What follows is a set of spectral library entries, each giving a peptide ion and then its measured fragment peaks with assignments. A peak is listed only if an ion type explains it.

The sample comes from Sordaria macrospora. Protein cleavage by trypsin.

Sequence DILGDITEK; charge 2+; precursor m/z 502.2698
[84.081, 18] [immonium K-17], [86.097, 271] [immonium L/I], [88.039, 16] [a1], [129.102, 42] [y1-18], [130.086, 14] [y1-17],
[147.112, 33] [y1], [201.123, 1000] [a2], [229.118, 235] [b2], [258.145, 34] [y2-18], [276.155, 32] [y2],
[286.140, 63] [int(LGD)], [377.202, 132] [y3], [387.187, 33] [int(GDIT)], [490.286, 72] [y4], [605.313, 39] [y5],
[662.334, 277] [y6], [757.408, 13] [y7-18], [775.419, 371] [y7]
How sure: high, 99%

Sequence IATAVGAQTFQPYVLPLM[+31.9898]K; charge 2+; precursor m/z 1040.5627
[147.113, 15] [y1], [173.091, 40] [int(AT)], [185.128, 40] [b2], [211.143, 32] [int(LP)], [226.117, 59] [int(QP)],
[228.135, 19] [int(AVG)], [233.128, 13] [int(PY-28)], [244.129, 21] [int(ATA)], [257.124, 21] [int(GAQ)], [261.123, 14] [int(PY)],
[268.165, 77] [b3-18], [272.161, 46] [int(TAV)], [286.176, 87] [b3], [299.172, 14] [int(AVGA)], [310.143, 136] [y2],
[339.202, 133] [b4-18], [343.197, 127] [int(ATAV)], [356.194, 17] [int(VGAQ)], [357.213, 76] [b4], [358.172, 16] [int(GAQT)],
[360.190, 48] [int(PYV)], [374.173, 80] [int(PLM[+31.9898])], [423.226, 61] [y3], [428.284, 17] [a5], [438.271, 32] [b5-18],
[456.280, 41] [b5], [473.275, 29] [int(PYVL)], [495.292, 49] [b6-18], [505.242, 37] [int(QTFQ)], [513.303, 14] [b6],
[520.280, 1000] [y4], [566.329, 34] [b7-18], [633.369, 376] [y5], [694.391, 17] [b8-18], [795.429, 18] [b9-18],
[942.512, 24] [b10-18], [960.505, 13] [b10], [992.547, 492] [y8], [1088.571, 22] [b11], [1103.575, 68] [y9-17],
[1267.672, 81] [y10], [1496.781, 19] [y12], [1624.839, 168] [y14]
How sure: fairly high, 90%

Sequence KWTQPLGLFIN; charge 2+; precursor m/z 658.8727
[101.071, 60] [immonium Q], [115.050, 17] [y1-18], [120.081, 878] [immonium F], [133.061, 819] [y1], [159.092, 148] [immonium W],
[171.113, 13] [int(LG)], [183.149, 81] [int(PL-28)], [211.143, 36] [int(PL)], [228.134, 18] [y2-18], [230.114, 92] [int(TQ)],
[233.165, 293] [int(LF-28)], [246.145, 421] [y2], [261.159, 221] [int(LF)], [268.166, 75] [int(PLG)], [288.135, 25] [int(WT)],
[315.183, 29] [b2], [318.180, 115] [int(GLF)], [381.247, 165] [int(PLGL)], [393.215, 27] [y3], [397.217, 17] [b7-18^2],
[406.226, 37] [b7^2], [431.264, 21] [int(LGLF)], [453.760, 25] [b8-18^2], [462.768, 88] [b8^2], [527.263, 96] [b4-17],
[528.318, 188] [int(PLGLF)], [544.287, 122] [b4], [641.399, 116] [int(PLGLFI)], [754.424, 99] [b6], [773.456, 124] [y7],
[811.448, 297] [b7], [906.515, 101] [b8-18], [907.502, 77] [b8-17], [924.531, 898] [b8], [1053.600, 136] [b9-18],
[1054.563, 65] [b9-17], [1071.601, 1000] [b9], [1184.685, 119] [b10]
How sure: high, 99%